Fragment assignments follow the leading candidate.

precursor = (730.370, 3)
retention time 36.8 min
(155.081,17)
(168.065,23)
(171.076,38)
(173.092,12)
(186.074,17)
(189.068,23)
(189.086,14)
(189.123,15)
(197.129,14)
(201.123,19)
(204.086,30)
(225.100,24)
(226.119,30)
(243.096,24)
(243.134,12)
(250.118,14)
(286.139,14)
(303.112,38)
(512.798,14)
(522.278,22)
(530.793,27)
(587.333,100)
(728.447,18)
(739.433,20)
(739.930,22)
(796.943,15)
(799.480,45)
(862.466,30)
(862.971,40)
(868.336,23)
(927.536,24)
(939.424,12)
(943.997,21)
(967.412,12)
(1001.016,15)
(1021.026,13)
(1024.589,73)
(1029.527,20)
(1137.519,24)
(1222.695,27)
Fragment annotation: {"y2": 189.123, "y7": 728.447, "y8": 799.480, "y9": 927.536, "y10": 1024.589, "y10²⁺": 512.798, "y12": 1222.695, "y14²⁺": 739.433, "y15²⁺": 796.943, "y16²⁺": 862.466, "y17²⁺": 943.997, "y18²⁺": 1001.016, "y19²⁺": 1029.527, "b2": 189.068, "b3": 303.112, "b7": 868.336, "b8": 967.412, "y19-NH3²⁺": 1021.026, "VP internal": 197.129, "PQ internal": 226.119, "y14²⁺+i": 739.930, "y16²⁺+i": 862.971}
First choice: MGNYMDRVPTPQAIRAAQGL
P(correct): 99%
Formula: C93H153N29O28S2 | Calculated monoisotopic mass: 2188.0881 Da | Explained intensity: 56% | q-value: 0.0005 | Order not fixed by the main ion series: P9-T10, I14-Q18, G19-L20

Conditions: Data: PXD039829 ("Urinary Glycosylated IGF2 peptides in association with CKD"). Origin (species): Homo sapiens. Sample details: material: urine; method: CE-MS/MS, Orbitrap Velos, positive mode, HCD. No protease step here; the peptides were measured undigested.